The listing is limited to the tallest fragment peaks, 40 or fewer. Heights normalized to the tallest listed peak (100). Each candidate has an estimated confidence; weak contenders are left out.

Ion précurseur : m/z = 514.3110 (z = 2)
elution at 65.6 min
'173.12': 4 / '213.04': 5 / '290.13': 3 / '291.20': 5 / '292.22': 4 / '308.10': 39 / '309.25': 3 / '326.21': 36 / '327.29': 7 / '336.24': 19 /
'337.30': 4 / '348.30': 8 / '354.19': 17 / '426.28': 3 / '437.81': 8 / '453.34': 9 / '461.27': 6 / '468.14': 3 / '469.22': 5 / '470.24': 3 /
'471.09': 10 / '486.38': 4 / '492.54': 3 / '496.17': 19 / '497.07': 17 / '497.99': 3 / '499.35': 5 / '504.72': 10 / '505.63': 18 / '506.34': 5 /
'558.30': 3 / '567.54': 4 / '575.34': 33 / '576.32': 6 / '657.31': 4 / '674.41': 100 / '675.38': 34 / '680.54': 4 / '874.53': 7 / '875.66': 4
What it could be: {"LVIIGPSGSGK": "45%", "IVIIGPSGSGK": "45%"}
Leucine and isoleucine cannot be told apart here.
Neutral mass: 1026.607 Da
Matched peaks, taking the likeliest candidate:
mz,ion
291.20,y3
348.30,y4
213.04,b2
326.21,b3
496.17,b5
680.54,b7
308.10,b3-H2O
575.34,b6-H2O
576.32,b6-H2O M+1

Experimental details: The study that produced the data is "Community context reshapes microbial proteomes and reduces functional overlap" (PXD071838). Enzyme used for proteolysis: trypsin. Fragmentation type: CID. Fragment masses are of low resolution, good to about 0.5 m/z.